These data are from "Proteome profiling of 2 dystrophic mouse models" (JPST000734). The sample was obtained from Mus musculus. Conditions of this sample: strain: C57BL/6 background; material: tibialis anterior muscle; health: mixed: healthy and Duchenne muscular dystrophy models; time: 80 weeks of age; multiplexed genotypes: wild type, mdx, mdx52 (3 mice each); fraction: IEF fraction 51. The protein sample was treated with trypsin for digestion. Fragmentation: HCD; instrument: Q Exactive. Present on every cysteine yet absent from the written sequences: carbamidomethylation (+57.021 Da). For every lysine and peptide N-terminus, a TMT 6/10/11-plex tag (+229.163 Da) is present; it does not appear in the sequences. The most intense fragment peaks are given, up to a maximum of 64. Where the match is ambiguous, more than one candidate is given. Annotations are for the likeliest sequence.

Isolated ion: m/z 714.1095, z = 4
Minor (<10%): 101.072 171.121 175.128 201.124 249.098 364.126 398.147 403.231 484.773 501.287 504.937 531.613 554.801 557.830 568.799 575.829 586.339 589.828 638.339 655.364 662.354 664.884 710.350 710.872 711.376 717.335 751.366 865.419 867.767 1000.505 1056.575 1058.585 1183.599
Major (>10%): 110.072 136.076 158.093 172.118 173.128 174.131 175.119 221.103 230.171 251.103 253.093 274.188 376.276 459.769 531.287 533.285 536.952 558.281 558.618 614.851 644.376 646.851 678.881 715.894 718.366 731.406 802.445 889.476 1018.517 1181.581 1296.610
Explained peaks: y1 (175.119); y2 (274.188); y3 (403.231); y4 (531.287); y5 (644.376); y6 (731.406); y7 (802.445); y8 (889.476); y9 (1018.517); y10 (1181.581); y11 (1296.610); y12(2+) (717.335); b5(2+) (533.285); b6(2+) (589.828); b7(2+) (646.851); b10(3+) (558.281); y1-NH3 (158.093); y9-H2O (1000.505); b7-NH3(2+) (638.339); int(SL-CO) (173.128); int(SL) (201.124); int(HD) (253.093); imm Q (101.072); imm H (110.072); imm Y (136.076); tag ion (230.171); b10(3+) M+1 (558.618)
Best hit: GKEEM[Dioxidation]LNQHDYESASLQEVR, strong
Elemental formula: C114[13C]8H195N31[15N]2O43S; Intensity explained: 64%; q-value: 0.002; Organism: Mus musculus; Residues whose order the peaks leave open: G1-M5